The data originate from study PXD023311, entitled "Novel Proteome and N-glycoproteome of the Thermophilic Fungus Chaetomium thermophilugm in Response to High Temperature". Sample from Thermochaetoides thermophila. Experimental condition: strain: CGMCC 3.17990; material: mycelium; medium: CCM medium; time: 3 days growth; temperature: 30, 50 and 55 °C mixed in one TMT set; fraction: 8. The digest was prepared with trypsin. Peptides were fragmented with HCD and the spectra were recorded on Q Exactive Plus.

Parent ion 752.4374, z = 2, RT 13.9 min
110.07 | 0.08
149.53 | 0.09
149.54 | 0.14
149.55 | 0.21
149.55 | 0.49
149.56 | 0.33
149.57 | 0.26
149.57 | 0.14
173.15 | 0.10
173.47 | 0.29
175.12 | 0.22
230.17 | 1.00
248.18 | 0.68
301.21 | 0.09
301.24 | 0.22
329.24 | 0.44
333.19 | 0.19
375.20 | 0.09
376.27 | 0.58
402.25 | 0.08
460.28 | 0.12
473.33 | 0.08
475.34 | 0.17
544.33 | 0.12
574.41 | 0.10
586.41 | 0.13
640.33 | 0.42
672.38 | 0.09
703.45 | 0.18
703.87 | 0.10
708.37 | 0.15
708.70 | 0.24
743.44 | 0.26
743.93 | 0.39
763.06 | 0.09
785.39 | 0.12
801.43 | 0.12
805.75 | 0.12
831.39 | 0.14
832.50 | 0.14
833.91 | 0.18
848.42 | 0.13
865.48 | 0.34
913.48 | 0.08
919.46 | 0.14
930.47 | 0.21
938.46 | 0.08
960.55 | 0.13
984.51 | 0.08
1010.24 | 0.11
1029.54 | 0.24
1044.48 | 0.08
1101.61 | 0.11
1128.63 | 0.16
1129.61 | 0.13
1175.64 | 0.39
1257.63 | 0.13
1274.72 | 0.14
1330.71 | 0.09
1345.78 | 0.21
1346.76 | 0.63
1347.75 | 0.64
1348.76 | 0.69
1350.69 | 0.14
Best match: (tmt)-VSQQEEVVK(tmt)
Est. probability: 99%
Molecular formula: C60[13C]8H116N14[15N]2O21
Calculated monoisotopic mass: 1502.8710 Da
Explained intensity: 33%
Bond coverage: 7 of 8
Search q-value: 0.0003
Source protein: Protein EFR3 (CTHT_0008180, G0RZZ6)
Protein positions: 309-317
Organism: Chaetomium thermophilum
Neutral mass: 1502.860 Da
Order not fixed by the main ion series: S2-Q3
Marked peaks: 230.17 cleaved tag | 301.24 a1 | 329.24 b1 | 376.27 y1 | 475.34 y2 | 544.33 b3 | 574.41 y3 | 672.38 b4 | 703.45 y4 | 743.44 precursor-H2O 2+ | 743.93 precursor-NH3 2+ | 801.43 b5 | 832.50 y5 | 930.47 b6 | 960.55 y6 | 1029.54 b7 | 1175.64 y8